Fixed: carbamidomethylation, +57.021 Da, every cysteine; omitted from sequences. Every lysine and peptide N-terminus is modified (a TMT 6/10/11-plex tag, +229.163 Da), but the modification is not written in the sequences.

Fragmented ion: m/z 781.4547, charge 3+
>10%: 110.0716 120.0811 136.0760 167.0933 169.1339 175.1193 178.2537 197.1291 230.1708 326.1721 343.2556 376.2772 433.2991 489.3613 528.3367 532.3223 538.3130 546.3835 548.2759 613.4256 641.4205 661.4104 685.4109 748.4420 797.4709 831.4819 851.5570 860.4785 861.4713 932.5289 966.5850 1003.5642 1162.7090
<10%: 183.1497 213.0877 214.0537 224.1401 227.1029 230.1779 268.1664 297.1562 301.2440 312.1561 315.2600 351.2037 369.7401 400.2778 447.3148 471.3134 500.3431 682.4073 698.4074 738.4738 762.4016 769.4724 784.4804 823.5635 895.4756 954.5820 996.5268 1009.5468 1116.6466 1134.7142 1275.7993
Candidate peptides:
1. LGQLPIDPVLATM[Oxidation]SDLGK [0.99]
Modified residues: oxidation on M13
Chemical formula: C99[13C]8H182N22[15N]2O31S
Intensity explained: 66%
Backbone bonds with an ion: 16 of 17
Protein's organism: Desulfitobacterium hafniense
Observed mass: 2341.342 Da
Specificity: one end was not made by the enzyme
Interpreted peaks:
y1 376.28
y2 433.30
y3 546.38
y4 661.41
y5 748.44
y6 895.48
y7 996.53
b1 343.26
b2 400.28
b3 528.34
b4 641.42
b5 738.47
b6 851.56
b7 966.59
b9 1162.71
b10 1275.80
y6-64 831.48
y7-64 932.53
y8-64 1003.56
y9-64 1116.65
a1 315.26
a3 500.34
a4 613.43
a6 823.56
a9 1134.71
int(PV-28) 169.13
int(PV) 197.13
int(DP) 213.09
int(DPV) 312.16
int(PID) 326.17
whole tag 230.17

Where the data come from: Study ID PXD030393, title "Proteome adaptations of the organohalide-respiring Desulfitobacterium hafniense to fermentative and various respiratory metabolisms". Species of origin: Desulfitobacterium hafniense DCB-2. Sample details: strain: DCB-2; material: cells; extract: OFF-Gel peptide fraction; fraction: 01. Protein digestion was performed with trypsin. Acquisition details: instrument Orbitrap Fusion Lumos, fragmentation HCD.